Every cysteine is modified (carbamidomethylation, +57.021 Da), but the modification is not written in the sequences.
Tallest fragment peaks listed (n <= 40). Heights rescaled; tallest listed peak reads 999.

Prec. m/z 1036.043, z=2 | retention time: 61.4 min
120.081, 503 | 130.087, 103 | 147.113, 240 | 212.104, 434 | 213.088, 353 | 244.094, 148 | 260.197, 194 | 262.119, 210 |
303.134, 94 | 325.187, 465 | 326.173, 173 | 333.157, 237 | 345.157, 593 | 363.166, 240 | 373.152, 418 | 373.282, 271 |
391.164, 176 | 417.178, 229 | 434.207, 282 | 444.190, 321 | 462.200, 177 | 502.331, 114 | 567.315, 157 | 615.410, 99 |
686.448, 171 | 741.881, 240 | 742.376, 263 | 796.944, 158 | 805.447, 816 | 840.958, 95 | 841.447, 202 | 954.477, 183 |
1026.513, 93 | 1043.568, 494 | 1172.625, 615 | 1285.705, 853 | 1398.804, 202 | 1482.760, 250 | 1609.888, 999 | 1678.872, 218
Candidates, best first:
  EGGFAPNILENNEALELLK (0.99)
Mods: none | Molecular formula: C92H147N23O31 | Share of listed intensity explained: 76% | Protein: Beta-enolase (ENO3, P13929) | Taxon: Homo sapiens | Order not fixed by the main ion series: E1-G3, P6-N7, N11-E13
Matched peaks:
120.08,imm(F)
130.09,y1-NH3
147.11,y1
212.10,internal PN
244.09,b3
260.20,y2
262.12,internal GGF
325.19,internal PNI
333.16,internal GGFA
363.17,a4
373.15,b4-H2O
373.28,y3
391.16,b4
434.21,a5
444.19,b5-H2O
462.20,b5
502.33,y4
567.32,internal PNILE
615.41,y5
686.45,y6
796.94,y14-NH3²⁺
805.45,y14²⁺
840.96,y15²⁺
1043.57,y9
1172.63,y10
1285.71,y11
1398.80,y12
1609.89,y14

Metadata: Biological source: Homo sapiens. Fragmentation = HCD.